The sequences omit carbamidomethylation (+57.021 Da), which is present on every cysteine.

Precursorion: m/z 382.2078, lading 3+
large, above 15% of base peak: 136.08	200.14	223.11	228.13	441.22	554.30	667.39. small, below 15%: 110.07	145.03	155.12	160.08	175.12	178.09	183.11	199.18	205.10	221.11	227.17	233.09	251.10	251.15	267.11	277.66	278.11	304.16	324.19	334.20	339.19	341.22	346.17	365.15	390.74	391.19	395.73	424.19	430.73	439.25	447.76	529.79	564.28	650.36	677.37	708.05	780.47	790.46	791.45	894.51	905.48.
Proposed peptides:
* SYNLLIHER 99%
Chemical formula: C51H81N15O15 | Theoretical neutral mass: 1143.6037 Da | Precursor error: -1.8 ppm | Share of listed intensity explained: 87% | Cleavages seen: 7 of 8 | Stretches of unproven order: S1-Y2
Assigned peaks:
a2: 223.11
y4: 554.30
y5: 667.39
y3: 441.22
internal-NL-CO: 200.14
imm. Y: 136.08
internal-NL: 228.13
y1: 175.12
internal-NLL: 341.22
y6²⁺: 390.74
y2: 304.16
y5²⁺: 334.20
internal-LL-CO: 199.18
y7²⁺: 447.76
internal-YN: 278.11
y3²⁺: 221.11
y4²⁺: 277.66
y6: 780.47
b2: 251.10
internal-LL: 227.17
y7-NH3²⁺: 439.25
y5-NH3: 650.36
imm. H: 110.07
y3-NH3: 424.19
internal-YNL: 391.19
internal-HE: 267.11
y7: 894.51
b3: 365.15
b2-H2O: 233.09
internal-IH: 251.15

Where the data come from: Organism(s): Homo sapiens. Cleavage enzyme: trypsin. MS2 fragmentation method: HCD.